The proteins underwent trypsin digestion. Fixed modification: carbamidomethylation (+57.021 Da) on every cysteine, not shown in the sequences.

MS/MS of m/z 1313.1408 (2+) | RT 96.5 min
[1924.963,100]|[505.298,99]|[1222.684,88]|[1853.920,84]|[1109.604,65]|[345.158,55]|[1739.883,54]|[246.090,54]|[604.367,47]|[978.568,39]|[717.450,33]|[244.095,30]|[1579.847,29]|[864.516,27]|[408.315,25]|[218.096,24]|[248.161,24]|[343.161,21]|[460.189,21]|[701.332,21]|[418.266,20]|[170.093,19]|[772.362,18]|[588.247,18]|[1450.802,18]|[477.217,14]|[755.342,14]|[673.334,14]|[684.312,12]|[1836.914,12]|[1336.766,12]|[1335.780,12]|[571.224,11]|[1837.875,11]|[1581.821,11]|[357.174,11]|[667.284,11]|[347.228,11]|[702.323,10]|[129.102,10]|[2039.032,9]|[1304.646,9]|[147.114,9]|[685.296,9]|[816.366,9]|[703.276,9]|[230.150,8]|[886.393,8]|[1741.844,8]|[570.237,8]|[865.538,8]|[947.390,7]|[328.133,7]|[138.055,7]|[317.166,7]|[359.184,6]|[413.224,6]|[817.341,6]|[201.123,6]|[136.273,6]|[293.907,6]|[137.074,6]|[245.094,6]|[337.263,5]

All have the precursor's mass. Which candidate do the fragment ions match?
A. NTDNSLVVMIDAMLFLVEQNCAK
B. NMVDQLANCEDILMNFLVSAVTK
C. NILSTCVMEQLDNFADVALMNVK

NMVDQLANCEDILMNFLVSAVTK, choice B.

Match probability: 99%
What each peak is:
1924.96,y17+
505.30,y5+
1222.68,y11+
1853.92,y16+
1109.60,y10+
345.16,b3+
1739.88,y15+
246.09,b2+
604.37,y6+
978.57,y9+
717.45,y7+
244.10,int(DQ)
1579.85,y14+
864.52,y8+
218.10,a2+
248.16,y2+
343.16,int(VDQ)
460.19,b4+
701.33,b6+
418.27,y4+
772.36,b7+
588.25,b5+
1450.80,y13+
755.34,b7-NH3+
673.33,a6+
684.31,b6-NH3+
1836.91,y16-NH3+
1335.78,y12+
571.22,b5-NH3+
347.23,y3+
129.10,y1-H2O+
1304.65,precursor-NH3++
147.11,y1+
230.15,y2-H2O+
886.39,b8+
570.24,b5-H2O+
328.13,b3-NH3+
317.17,a3+
201.12,int(VT)